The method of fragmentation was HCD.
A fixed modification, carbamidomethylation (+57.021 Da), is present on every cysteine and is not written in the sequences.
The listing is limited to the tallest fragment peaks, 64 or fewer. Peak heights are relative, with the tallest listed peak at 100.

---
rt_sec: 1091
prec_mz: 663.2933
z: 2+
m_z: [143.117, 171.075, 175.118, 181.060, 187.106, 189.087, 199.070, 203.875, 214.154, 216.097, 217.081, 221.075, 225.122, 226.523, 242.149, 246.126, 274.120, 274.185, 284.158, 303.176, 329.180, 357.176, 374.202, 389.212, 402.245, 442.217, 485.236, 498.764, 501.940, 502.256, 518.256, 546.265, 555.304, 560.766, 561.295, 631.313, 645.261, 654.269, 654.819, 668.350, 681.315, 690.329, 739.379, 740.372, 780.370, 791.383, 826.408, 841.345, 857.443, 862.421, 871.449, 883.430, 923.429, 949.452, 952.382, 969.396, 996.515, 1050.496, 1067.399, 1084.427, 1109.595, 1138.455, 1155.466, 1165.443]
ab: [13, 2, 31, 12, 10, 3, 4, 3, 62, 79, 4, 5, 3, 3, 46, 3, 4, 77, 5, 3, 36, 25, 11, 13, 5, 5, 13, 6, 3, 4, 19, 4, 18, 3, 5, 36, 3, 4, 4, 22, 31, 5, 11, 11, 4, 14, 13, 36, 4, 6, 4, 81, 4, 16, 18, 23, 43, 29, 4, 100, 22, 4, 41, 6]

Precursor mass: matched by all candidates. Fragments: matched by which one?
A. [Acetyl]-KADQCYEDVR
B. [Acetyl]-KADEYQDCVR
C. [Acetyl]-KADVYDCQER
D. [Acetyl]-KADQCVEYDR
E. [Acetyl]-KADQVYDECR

A fits best. Matched ions (b and y): 13 for A, 7 for B, 6 for C, 10 for D and 8 for E.

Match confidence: highly likely
Other candidates: K[Acetyl]ADQCYEDVR, less likely
Ion assignments (first sequence): 1084.427: y(8) | 274.185: y(2) | 214.154: a(2) | 242.149: b(2) | 1155.466: y(9) | 329.180: a(3) | 841.345: y(6) | 175.118: y(1) | 681.315: y(5) | 357.176: b(3) | 969.396: y(7) | 518.256: y(4) | 952.382: y(7)-NH3 | 389.212: y(3) | 143.117: a(1) | 485.236: b(4) | 1067.399: y(8)-NH3 | 645.261: b(5) | 225.122: b(2)-NH3